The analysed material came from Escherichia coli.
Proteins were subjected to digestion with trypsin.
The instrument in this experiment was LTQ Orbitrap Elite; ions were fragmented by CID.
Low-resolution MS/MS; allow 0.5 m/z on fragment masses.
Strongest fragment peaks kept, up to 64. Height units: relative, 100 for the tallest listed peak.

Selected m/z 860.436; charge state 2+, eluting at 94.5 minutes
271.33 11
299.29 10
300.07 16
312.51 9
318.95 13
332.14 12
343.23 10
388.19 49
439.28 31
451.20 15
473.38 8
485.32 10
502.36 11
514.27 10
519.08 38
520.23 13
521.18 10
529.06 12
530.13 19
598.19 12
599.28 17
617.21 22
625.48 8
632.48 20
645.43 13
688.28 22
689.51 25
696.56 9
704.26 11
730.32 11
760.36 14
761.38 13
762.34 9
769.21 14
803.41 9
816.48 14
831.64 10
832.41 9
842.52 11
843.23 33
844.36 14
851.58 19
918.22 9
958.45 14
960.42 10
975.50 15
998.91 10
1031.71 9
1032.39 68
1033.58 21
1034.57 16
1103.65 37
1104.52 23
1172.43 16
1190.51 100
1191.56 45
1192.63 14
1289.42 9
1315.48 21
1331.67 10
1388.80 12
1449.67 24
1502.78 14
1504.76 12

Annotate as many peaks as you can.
{"388.19": "y4", "519.08": "y5", "520.23": "y5 13C", "530.13": "b5", "599.28": "b6-H2O", "617.21": "b6", "645.43": "y14++", "688.28": "b7", "760.36": "y8", "851.58": "prec-H2O++", "958.45": "y10-NH3", "960.42": "b10", "975.50": "y10", "1032.39": "y11", "1033.58": "y11 13C", "1103.65": "y12", "1104.52": "y12 13C", "1190.51": "y13", "1191.56": "y13 13C", "1315.48": "b14-NH3", "1449.67": "y15", "1502.78": "b16 or y16-H2O"}

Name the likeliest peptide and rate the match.
AQAC(cam)VSAGNTGALMGLAK - 0.99